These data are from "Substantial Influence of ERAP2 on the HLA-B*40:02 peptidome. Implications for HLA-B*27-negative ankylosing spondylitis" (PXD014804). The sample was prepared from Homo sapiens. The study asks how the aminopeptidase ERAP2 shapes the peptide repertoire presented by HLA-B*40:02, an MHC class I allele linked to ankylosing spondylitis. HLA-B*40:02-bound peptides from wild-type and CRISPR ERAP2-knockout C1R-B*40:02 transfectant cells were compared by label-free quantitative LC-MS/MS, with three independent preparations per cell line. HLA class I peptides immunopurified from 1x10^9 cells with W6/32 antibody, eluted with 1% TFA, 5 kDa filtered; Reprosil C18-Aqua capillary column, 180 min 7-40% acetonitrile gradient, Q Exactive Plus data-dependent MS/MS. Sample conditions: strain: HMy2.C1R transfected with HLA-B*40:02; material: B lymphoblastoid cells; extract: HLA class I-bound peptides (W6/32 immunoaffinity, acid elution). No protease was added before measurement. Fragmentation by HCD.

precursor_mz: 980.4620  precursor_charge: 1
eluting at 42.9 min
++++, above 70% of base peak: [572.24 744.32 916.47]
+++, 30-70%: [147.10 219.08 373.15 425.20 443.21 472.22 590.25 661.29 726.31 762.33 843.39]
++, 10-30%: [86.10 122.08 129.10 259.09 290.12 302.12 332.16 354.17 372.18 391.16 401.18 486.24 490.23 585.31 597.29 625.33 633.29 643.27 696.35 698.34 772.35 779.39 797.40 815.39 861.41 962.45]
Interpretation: EEIAM[+15.9949]ATVT
How sure: very high, 99%
Mods: oxidation on M5 | Chemical formula: C40H69N9O17S | Calculated monoisotopic mass: 979.4532 Da | Precursor error: +1.5 ppm | Bonds covered: 7 of 8 | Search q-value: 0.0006 | Measured neutral mass: 979.455 Da | Residues the ladder does not order: none
Matched peaks: 86.10 = imm L/I | 219.08 = internal AM[+15.9949] | 259.09 = b2 | 290.12 = internal AM[+15.9949]A | 332.16 = internal IAM[+15.9949] | 372.18 = b3 | 391.16 = internal AM[+15.9949]AT | 425.20 = b4-H2O | 443.21 = b4 | 572.24 = b5-H2O | 590.25 = b5 | 597.29 = b6-CH4SO | 633.29 = a6 | 643.27 = b6-H2O | 661.29 = b6 | 698.34 = b7-CH4SO | 744.32 = b7-H2O | 762.33 = b7 | 843.39 = b8-H2O | 861.41 = b8 | 962.45 = p-H2O